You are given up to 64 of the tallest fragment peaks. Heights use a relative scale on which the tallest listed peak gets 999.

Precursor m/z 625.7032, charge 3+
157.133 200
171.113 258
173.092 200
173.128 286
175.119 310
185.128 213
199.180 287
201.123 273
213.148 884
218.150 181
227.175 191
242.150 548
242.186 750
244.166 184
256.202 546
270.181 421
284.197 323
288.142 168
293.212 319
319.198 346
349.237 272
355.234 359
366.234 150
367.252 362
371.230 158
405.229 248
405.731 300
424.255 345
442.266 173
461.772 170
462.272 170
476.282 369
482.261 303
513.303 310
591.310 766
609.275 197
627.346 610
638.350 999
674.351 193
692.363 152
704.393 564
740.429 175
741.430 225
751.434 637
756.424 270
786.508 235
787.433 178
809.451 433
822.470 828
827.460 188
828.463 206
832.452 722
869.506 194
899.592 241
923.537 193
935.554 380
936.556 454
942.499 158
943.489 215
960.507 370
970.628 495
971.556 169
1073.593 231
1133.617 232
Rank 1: [Carbamidomethyl]-VLTAAGGLSLLALGVYTAK (favoured)
Measured neutral mass: 1874.088 Da
Peak labels: 201.123 [y2-NH3], 218.150 [y2], 242.150 [int(ALG)], 242.186 [a2], 270.181 [b2], 319.198 [y3], 355.234 [int(LALG)], 371.230 [b3], 424.255 [b4-H2O], 442.266 [b4], 482.261 [y4], 513.303 [b5], 627.346 [b7], 638.350 [y6], 740.429 [b8], 751.434 [y7], 809.451 [b9-H2O], 822.470 [y8], 827.460 [b9], 935.554 [y9]

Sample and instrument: Material from Drosophila melanogaster was analysed. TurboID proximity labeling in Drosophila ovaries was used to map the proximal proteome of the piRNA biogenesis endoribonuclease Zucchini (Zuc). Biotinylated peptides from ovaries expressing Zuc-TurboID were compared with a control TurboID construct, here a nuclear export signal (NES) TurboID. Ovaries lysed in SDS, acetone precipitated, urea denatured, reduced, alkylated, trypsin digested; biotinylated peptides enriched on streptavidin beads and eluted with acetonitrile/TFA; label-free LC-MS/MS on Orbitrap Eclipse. Sample details: material: ovary; genotype: transgenic Zucchini-TurboID; treatment: bait: Zucchini-TurboID; extract: streptavidin-enriched biotinylated peptides. Protein cleavage by trypsin. Tandem mass spectra were obtained on Orbitrap Eclipse by means of HCD fragmentation.